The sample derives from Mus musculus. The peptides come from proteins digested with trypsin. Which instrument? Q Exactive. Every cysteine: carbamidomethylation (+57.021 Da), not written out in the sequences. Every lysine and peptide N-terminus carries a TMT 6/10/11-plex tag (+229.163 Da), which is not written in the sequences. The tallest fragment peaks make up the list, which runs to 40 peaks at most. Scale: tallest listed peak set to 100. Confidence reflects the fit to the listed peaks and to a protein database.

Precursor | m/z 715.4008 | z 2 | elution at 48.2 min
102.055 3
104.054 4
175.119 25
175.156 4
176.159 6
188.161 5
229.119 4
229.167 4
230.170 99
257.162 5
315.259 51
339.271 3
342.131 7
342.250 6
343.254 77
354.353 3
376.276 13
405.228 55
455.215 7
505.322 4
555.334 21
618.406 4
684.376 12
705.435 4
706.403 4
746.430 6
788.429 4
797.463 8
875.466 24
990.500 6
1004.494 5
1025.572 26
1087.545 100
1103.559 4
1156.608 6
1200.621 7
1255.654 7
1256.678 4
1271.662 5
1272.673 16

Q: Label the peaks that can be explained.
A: {"175.119": "y1 +R", "405.228": "y3 +MV", "746.430": "y6 +IID", "875.466": "y7 +E", "990.500": "y8 +D", "1087.545": "y9 +P", "343.254": "b1 +I", "555.334": "b3 +PD", "684.376": "b4 +E", "797.463": "b5 +I", "1025.572": "b7 +ID", "1156.608": "b8 +M", "257.162": "y2-NH3", "315.259": "a1", "229.119": "int ID", "342.131": "int PDE", "455.215": "int PDEI", "102.055": "imm E", "104.054": "imm M", "230.170": "intact tag"}

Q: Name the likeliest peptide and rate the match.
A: IPDEIIDMVR (confidence 0.99)

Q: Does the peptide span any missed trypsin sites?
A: There are none.

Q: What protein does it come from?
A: U6 snRNA-associated Sm-like protein LSm4 (Lsm4, Q9QXA5), residues 71 to 80.